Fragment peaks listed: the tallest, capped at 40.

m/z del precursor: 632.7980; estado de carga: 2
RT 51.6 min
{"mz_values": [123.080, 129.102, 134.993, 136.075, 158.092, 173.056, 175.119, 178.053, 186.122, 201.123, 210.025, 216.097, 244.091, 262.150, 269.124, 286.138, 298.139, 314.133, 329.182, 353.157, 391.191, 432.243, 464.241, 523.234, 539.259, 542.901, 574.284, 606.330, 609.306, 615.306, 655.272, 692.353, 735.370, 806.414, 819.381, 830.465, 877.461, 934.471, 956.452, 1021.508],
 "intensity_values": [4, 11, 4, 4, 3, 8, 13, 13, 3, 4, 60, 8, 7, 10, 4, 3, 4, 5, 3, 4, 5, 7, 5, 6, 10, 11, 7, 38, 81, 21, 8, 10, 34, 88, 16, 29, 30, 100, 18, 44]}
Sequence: DGASGAAEFVNAR - 0.99
Calculated monoisotopic mass: 1263.5844 Da | Explained intensity: 50% | Backbone bonds with an ion: 8 of 12 | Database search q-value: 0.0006 | Source protein: Glutathione hydrolase (CHLRE_17g698650v5, A0A2K3CNS7) | Position in protein: 162-174 | Organism: Chlamydomonas reinhardtii | Observed mass: 1263.581 Da
Marked peaks: 158.09: y1-17, 173.06: b2, 175.12: y1, 216.10: a3, 244.09: b3, 606.33: y5, 735.37: y6, 806.41: y7, 877.46: y8, 934.47: y9, 1021.51: y10

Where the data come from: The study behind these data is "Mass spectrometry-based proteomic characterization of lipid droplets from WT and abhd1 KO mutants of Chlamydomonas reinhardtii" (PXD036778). The sample was sourced from Chlamydomonas reinhardtii. Conditions of this sample: material: isolated lipid droplets; treatment: nitrogen starvation; genotype: abhd1-2 knockout. Digestion of the proteins employed trypsin. MS/MS acquired on Q Exactive HF.